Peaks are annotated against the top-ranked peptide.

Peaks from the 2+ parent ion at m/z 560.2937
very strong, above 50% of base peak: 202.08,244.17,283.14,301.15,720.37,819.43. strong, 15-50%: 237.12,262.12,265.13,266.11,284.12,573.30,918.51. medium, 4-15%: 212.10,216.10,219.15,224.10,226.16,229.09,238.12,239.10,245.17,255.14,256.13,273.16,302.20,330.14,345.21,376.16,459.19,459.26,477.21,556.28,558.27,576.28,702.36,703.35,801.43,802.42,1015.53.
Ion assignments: 244.17 y2 +PK, 345.21 y3 +T, 459.26 y4 +N, 573.30 y5 +N, 720.37 y6 +F, 819.43 y7 +V, 918.51 y8 +V, 202.08 b2 +NS, 301.15 b3 +V, 556.28 y5-17, 702.36 y6-18, 703.35 y6-17, 801.43 y7-18, 802.42 y7-17, 283.14 b3-18, 284.12 b3-17, 273.16 a3, 216.10 int(NT), 262.12 int(FN), 330.14 int(NNT), 376.16 int(FNN), 477.21 int(FNNT)
Best candidate: NSVVFNNTPK [99%]
Mods: none | Chemical formula: C49H78N14O16 | Theoretical neutral mass: 1118.5720 Da | Precursor error: +0.7 ppm | Bond coverage: 7 of 9 | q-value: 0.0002 | From protein: Flavin-containing monooxygenase 1 (Fmo1, P36365) | Protein's organism: Rattus norvegicus | Neutral mass: 1118.573 Da | Peptide ends: one end was not made by the enzyme | Residues the ladder does not order: N1-S2, P9-K10

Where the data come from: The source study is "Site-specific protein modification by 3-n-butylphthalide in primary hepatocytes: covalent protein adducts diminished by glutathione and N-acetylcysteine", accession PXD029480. Organism of origin: Rattus norvegicus. Proteolytic enzyme: trypsin. Run on Q Exactive HF-X.